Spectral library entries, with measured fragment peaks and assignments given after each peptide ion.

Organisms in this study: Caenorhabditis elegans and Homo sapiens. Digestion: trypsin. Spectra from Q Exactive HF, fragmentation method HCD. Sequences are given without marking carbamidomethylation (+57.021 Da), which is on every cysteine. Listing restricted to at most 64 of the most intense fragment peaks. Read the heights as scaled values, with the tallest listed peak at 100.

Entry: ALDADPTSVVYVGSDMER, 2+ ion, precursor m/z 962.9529
136.076 (29.3%) [imm Y]
138.055 (9.9%)
141.103 (7.8%)
147.113 (20.6%)
155.081 (9.9%)
157.133 (34.7%) [a2]
159.091 (7.9%)
169.097 (13.0%)
171.076 (6.7%)
171.113 (11.5%) [PT-CO internal]
171.149 (12.9%) [VV-CO internal]
175.119 (23.4%) [y1]
181.097 (9.4%) [PT-H2O internal]
183.150 (6.7%)
185.128 (31.9%) [b2]
187.071 (14.7%) [DA internal]
197.129 (7.4%)
199.108 (11.0%) [PT internal]
199.144 (15.7%) [VV internal]
201.123 (9.3%) [LD-CO internal]
213.087 (14.1%) [DP internal]
215.138 (7.0%)
216.098 (17.9%)
228.136 (6.9%)
229.119 (13.3%) [LD internal]
231.097 (7.0%)
240.135 (8.2%)
268.129 (10.2%) [PTS-H2O internal]
286.142 (6.6%) [PTS internal]
300.155 (40.6%) [b3]
302.097 (20.3%) [DAD internal]
302.721 (8.6%)
312.157 (11.2%)
315.165 (8.2%)
326.175 (7.0%)
329.127 (14.4%)
329.191 (6.9%)
339.202 (6.9%)
342.129 (8.1%)
357.252 (9.0%)
367.198 (10.7%)
371.194 (11.2%) [b4]
373.136 (7.7%)
385.208 (8.6%) [PTSV internal]
415.183 (8.3%) [LDAD internal]
435.202 (20.0%) [y3]
442.211 (11.4%)
482.227 (6.8%)
486.221 (13.3%) [b5]
495.089 (7.4%)
659.488 (7.7%)
694.280 (41.9%) [y6]
696.343 (8.4%)
762.370 (7.0%)
778.388 (7.0%)
793.350 (26.2%) [y7]
956.416 (49.2%) [y8]
1055.480 (61.8%) [y9]
1154.542 (19.3%) [y10]
1241.574 (25.0%) [y11]
1342.626 (11.9%) [y12]
1391.644 (8.1%)
1439.687 (100.0%) [y13]
1554.706 (16.7%) [y14]
Probability correct: 0.99